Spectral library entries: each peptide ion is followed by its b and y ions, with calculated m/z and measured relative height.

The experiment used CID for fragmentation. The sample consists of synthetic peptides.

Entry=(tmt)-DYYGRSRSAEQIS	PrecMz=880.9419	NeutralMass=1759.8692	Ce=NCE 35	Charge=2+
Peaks
345.197/6 "b(1)"
508.260/1 "b(2)"
564.293/3 "b(7)(2+)"
607.809/1 "b(8)(2+)"
627.315/1 "y(11)(2+)"
634.304/2 "y(6)"
643.328/5 "b(9)(2+)"
671.324/2 "b(3)"
707.849/21 "b(10)(2+)"
708.847/100 "y(12)(2+)"
728.345/2 "b(4)"
771.879/13 "b(11)(2+)"
790.405/2 "y(7)"
828.421/18 "b(12)(2+)"
1127.579/1 "b(7)"
1416.687/3 "y(12)"

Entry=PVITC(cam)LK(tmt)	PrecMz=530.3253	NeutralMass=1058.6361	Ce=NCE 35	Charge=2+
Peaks
197.128/34 "b(2)"
310.213/23 "b(3)"
375.723/9 "y(4)(2+)"
376.276/67 "y(1)"
411.260/13 "b(4)"
432.265/10 "y(5)(2+)"
481.799/4 "y(6)(2+)"
489.360/49 "y(2)"
571.291/14 "b(5)"
649.390/57 "y(3)"
684.375/14 "b(6)"
750.438/100 "y(4)"
863.522/54 "y(5)"
962.591/1 "y(6)"

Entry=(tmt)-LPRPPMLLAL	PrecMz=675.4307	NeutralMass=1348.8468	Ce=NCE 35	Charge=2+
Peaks
316.223/2 "y(3)"
343.254/25 "b(1)"
440.307/1 "b(2)"
461.281/5 "b(6)(2+)"
504.307/10 "y(9)(2+)"
517.823/28 "b(7)(2+)"
560.348/27 "y(5)"
574.365/71 "b(8)(2+)"
596.408/34 "b(3)"
609.883/100 "b(9)(2+)"
657.400/3 "y(6)"
754.453/11 "y(7)"
921.554/3 "b(6)"
1007.607/73 "y(9)"
1034.638/10 "b(7)"
1147.722/9 "b(8)"
1218.759/2 "b(9)"

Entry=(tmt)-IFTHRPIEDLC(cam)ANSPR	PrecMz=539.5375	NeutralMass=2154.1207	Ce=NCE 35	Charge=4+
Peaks
175.119/2 "y(1)"
237.127/1 "y(4)(2+)"
272.172/7 "y(2)"
352.661/14 "y(6)(2+)"
359.204/14 "y(3)"
409.203/5 "y(7)(2+)"
442.769/3 "b(5)(2+)"
446.917/56 "b(9)(3+)"
466.716/1 "y(8)(2+)"
473.247/40 "y(4)"
476.574/2 "y(12)(3+)"
484.612/57 "b(10)(3+)"
490.323/30 "b(2)"
522.260/1 "y(13)(3+)"
531.238/29 "y(9)(2+)"
544.284/7 "y(5)"
547.837/2 "b(7)(2+)"
555.942/3 "y(14)(3+)"
561.634/6 "b(12)(3+)"
599.649/18 "b(13)(3+)"
612.359/5 "b(8)(2+)"
628.659/10 "b(14)(3+)"
636.306/2 "y(11)(2+)"
669.872/53 "b(9)(2+)"
704.314/26 "y(6)"
726.414/100 "b(10)(2+)"
728.429/3 "b(4)"
806.429/20 "b(11)(2+)"
841.948/7 "b(12)(2+)"

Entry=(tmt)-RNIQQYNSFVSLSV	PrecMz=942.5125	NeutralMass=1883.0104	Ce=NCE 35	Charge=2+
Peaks
386.271/1 "b(1)"
405.234/2 "y(4)"
500.314/3 "b(2)"
573.815/9 "b(7)(2+)"
613.398/8 "b(3)"
617.331/14 "b(8)(2+)"
651.371/3 "y(6)"
690.865/50 "b(9)(2+)"
738.403/6 "y(7)"
740.399/71 "b(10)(2+)"
741.457/7 "b(4)"
783.915/100 "b(11)(2+)"
840.457/38 "b(12)(2+)"
852.446/17 "y(8)"
869.515/26 "b(5)"
883.973/50 "b(13)(2+)"
1015.509/5 "y(9)"
1032.579/9 "b(6)"
1143.568/2 "y(10)"
1146.622/9 "b(7)"
1233.654/6 "b(8)"
1271.627/1 "y(11)"
1380.722/5 "b(9)"
1479.791/12 "b(10)"
1566.823/3 "b(11)"
1679.907/1 "b(12)"

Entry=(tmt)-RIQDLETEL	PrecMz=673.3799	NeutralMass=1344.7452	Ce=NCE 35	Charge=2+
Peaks
362.192/2 "y(3)"
371.724/30 "b(4)(2+)"
386.271/3 "b(1)"
428.266/6 "b(5)(2+)"
492.787/31 "b(6)(2+)"
499.355/1 "b(2)"
543.311/14 "b(7)(2+)"
604.319/1 "y(5)"
607.833/100 "b(8)(2+)"
627.414/5 "b(3)"
742.441/14 "b(4)"
855.525/3 "b(5)"
984.568/9 "b(6)"
1085.615/4 "b(7)"
1214.658/2 "b(8)"